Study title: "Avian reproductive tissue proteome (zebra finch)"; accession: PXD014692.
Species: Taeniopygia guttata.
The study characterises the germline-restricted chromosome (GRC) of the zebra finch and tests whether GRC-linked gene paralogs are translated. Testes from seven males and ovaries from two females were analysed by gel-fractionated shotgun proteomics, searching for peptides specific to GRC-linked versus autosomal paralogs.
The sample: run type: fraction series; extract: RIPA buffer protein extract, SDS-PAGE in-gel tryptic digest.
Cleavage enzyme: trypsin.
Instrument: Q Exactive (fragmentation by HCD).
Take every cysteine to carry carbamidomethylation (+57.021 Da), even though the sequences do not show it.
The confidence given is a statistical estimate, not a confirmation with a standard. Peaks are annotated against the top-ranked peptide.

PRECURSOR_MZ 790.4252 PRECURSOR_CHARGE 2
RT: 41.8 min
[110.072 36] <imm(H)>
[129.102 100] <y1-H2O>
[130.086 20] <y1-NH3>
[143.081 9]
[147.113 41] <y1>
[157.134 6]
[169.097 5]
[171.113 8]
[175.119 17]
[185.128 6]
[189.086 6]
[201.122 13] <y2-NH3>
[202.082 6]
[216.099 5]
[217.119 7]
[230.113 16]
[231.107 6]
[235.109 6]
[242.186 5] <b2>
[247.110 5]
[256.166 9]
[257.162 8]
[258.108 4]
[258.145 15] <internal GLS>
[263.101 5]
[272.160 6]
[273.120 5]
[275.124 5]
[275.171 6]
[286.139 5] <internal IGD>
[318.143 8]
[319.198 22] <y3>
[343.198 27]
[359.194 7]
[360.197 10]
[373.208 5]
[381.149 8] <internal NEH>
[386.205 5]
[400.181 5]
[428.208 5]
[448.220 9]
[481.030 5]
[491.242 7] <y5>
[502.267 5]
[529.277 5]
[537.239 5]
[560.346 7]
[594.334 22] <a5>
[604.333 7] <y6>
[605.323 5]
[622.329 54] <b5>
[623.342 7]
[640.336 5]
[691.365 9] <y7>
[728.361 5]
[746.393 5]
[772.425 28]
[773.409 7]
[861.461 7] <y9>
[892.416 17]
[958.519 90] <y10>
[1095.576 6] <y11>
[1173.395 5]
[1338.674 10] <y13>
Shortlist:
#1 IKNEHPGLSIGDTAK (confidence 0.99)
Mods: none
Theoretical neutral mass: 1578.8366 Da
Precursor mass error: -0.5 ppm
Intensity explained: 58%
Bond coverage: 9 of 14
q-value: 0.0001
Protein: High mobility group protein B2 (HMGB2, H0Z786)
Protein positions: 113-127
Precursor neutral mass: 1578.836 Da
Order not fixed by the main ion series: I1-K2, N3-E4, G7-L8, G11-D12, T13-A14